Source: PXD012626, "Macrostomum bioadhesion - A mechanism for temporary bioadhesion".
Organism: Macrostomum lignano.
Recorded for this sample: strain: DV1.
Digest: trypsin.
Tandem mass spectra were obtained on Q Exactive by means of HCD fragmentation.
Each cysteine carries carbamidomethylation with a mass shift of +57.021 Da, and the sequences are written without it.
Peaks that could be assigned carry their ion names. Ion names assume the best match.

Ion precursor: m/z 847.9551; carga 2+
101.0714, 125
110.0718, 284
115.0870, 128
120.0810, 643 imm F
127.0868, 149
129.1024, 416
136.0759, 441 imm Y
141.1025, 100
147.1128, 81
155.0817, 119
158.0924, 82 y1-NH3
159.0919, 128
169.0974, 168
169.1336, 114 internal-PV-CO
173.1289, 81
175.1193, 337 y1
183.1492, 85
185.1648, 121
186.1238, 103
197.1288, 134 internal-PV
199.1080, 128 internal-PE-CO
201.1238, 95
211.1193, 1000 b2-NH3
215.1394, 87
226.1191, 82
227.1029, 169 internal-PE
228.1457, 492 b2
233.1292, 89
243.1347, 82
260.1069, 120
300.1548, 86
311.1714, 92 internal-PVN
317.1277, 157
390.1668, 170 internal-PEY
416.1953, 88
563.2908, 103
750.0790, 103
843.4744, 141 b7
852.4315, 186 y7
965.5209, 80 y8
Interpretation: ARPEYLLPVNFYGR 90%
Modifications: none; Monoisotopic mass: 1693.8940 Da; Precursor mass error: +1.0 ppm; Matched intensity: 57%; Bonds covered: 4 of 13; Measured neutral mass: 1693.896 Da